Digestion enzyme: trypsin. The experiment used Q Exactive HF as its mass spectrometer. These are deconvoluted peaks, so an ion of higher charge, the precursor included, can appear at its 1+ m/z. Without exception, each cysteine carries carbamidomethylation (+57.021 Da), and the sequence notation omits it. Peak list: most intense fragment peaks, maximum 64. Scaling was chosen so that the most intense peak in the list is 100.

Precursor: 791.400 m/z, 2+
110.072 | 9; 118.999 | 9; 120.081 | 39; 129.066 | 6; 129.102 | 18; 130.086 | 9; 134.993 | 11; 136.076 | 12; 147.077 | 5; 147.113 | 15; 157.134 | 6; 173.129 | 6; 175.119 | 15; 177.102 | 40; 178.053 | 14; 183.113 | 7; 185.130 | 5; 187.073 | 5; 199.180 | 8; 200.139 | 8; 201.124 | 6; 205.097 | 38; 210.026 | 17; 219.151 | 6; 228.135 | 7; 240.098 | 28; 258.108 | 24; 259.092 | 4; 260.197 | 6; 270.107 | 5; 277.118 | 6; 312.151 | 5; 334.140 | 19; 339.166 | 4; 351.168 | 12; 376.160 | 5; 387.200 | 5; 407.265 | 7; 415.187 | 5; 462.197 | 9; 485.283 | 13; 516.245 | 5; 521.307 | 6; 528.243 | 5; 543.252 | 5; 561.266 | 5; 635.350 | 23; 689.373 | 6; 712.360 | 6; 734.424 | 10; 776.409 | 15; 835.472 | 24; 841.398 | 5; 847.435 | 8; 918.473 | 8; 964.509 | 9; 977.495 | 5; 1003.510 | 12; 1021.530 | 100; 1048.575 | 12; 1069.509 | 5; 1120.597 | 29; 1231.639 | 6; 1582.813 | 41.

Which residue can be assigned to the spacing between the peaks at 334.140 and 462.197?
That is a gap of 128.057, so it matches glutamine (Q) (residue mass 128.059).

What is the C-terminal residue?
Lysine, symbol K.

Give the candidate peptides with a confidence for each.
GFEQVGETVNNFIK
Chance of being right: 99%

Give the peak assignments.
y9 at 1021.530; a2 at 177.102; imm F at 120.081; b2 at 205.097; y10 at 1120.597; internal EQ-H2O at 240.098; internal EQ at 258.108; y7 at 835.472; y5 at 635.350; b3 at 334.140; y1-H2O at 129.102; y1 at 147.113; y6 at 734.424; y1-NH3 at 130.086; b4 at 462.197; y8 at 964.509; internal QV-CO at 200.139; internal QV at 228.135; y3 at 407.265; internal TV-H2O at 183.113; y11-NH3 at 1231.639; internal TV at 201.124; internal FE at 277.118; y2 at 260.197; internal TV-CO at 173.129; y4 at 521.307; internal NNF at 376.160; internal GE at 187.073; b5 at 561.266; b5-H2O at 543.252

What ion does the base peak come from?
m/z 1021.530, ion y9, the last 9 residues (GETVNNFIK), charge 1+.

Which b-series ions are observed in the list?
b2, b3, b4 and b5.